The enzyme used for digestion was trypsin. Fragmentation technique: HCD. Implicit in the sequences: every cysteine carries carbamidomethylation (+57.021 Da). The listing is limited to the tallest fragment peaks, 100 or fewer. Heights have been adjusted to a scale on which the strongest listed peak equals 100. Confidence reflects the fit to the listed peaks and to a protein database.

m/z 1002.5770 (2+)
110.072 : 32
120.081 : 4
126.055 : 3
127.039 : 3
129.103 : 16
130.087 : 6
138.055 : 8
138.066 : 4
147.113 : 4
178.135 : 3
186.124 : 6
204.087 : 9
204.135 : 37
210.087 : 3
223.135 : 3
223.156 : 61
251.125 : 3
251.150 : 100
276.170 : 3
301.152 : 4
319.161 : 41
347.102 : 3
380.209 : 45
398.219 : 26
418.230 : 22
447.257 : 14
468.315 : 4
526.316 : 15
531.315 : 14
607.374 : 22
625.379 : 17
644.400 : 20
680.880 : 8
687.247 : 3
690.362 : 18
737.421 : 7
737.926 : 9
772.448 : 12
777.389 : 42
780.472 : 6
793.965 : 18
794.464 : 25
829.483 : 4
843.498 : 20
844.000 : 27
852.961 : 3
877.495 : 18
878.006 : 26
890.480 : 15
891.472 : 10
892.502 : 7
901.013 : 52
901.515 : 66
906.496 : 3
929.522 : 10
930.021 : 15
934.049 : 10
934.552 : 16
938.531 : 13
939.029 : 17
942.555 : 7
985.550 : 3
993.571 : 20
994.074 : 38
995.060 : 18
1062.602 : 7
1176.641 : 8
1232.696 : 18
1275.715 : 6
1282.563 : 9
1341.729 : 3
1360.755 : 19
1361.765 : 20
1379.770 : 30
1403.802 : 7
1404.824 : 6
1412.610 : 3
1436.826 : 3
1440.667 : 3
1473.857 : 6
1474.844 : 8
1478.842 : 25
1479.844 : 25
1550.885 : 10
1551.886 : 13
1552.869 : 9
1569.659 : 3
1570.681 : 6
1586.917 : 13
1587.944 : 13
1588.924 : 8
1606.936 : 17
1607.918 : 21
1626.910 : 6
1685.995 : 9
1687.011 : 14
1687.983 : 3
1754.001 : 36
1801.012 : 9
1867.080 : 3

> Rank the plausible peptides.
HLFKVFGIRFDILVDGK
Estimated confidence: near certain, 99%

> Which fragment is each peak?
251.150: b2, 901.515: b15^2+ 13C, 223.156: a2, 901.013: b15^2+, 380.209: b3-18, 319.161: y3, 994.074: precursor-17^2+, 204.135: y2, 1754.001: y15, 110.072: imm(H), 1379.770: y12, 844.000: b14^2+ 13C, 398.219: b3, 794.464: b13^2+ 13C, 1479.844: y13 13C, 1478.842: y13, 418.230: y4, 607.374: b5-18, 1361.765: y12-18, 644.400: y6, 993.571: precursor-18^2+, 843.498: b14^2+, 1360.755: b11, 877.495: y15^2+, 1232.696: y11, 793.965: b13^2+, 1606.936: y14, 625.379: b5, 129.103: y1-18, 934.552: y16^2+ 13C, 930.021: b16^2+ 13C, 526.316: b4, 1687.011: b14 13C, 531.315: y5, 1586.917: b13, 772.448: b6, 934.049: y16^2+, 929.522: b16^2+, 737.926: b12^2+ 13C, 1685.995: b14, 1801.012: b15, 1588.924: y14-18, 680.880: b11^2+, 942.555: b8, 737.421: b12^2+, 1062.602: y9, 892.502: b15-17^2+, 130.087: y1-17, 1473.857: b12, 186.124: y2-18, 829.483: b7, 120.081: imm(F), 147.113: y1, 301.152: y3-18, 1867.080: y16, 276.170: FK internal, 906.496: y8

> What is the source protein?
P2X purinoceptor 1 (P2RX1, P51575), residues 306 to 322.

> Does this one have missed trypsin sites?
Total missed: 2 (after K4 and R9).

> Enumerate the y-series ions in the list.
y1, y2, y3, y4, y5, y6, y8, y9, y11, y12, y13, y14, y15 and y16.

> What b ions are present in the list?
b2, b3, b4, b5, b6, b7, b8, b11, b12, b13, b14, b15 and b16.